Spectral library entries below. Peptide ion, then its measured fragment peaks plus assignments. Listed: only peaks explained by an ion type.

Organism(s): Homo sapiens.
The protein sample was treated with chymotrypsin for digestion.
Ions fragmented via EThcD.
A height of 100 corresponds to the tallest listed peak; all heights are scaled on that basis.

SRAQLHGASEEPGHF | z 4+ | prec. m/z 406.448
[166.086,16] y1
[229.113,18] y4++
[261.167,32] c2
[332.204,19] c3
[355.707,27] c6++
[457.219,100] y4
[460.262,21] c4
[463.252,34] c9++
[519.260,74] b10++
[570.243,31] z5
[573.346,19] c5
[575.266,20] b11-NH3++
[583.781,54] b11++
[669.332,19] c13++
[699.283,23] z6
Probability: 99%